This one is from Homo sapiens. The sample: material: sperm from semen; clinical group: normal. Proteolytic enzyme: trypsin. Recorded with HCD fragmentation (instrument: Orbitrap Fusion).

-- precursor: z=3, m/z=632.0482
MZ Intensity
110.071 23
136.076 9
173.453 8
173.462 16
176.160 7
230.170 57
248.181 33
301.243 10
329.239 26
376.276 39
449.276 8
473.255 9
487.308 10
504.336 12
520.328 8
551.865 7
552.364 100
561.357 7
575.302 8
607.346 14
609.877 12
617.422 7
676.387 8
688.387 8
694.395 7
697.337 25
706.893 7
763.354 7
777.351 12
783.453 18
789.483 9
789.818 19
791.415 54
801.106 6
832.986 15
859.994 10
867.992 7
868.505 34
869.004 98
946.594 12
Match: [TMT6plex]-VFAEN[Deamidated]K[TMT6plex]EIQK[TMT6plex] [very strong]
PTMs: a TMT 6/10/11-plex tag on the N-terminus, deamidation on N5, a TMT 6/10/11-plex tag on K6 and a TMT 6/10/11-plex tag on K10 | Theoretical neutral mass: 1893.1180 Da | Precursor mass error: +2.5 ppm | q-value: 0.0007 | Species: Homo sapiens | Neutral mass: 1893.123 Da
Peak labels: y1+ (376.276), y2+ (504.336), y3+ (617.422), y5++ (552.364), y6++ (609.877), y9++ (783.453), b1+ (329.239), b4+ (676.387), b5+ (791.415), y2-NH3+ (487.308), a1+ (301.243), cleaved tag (230.170)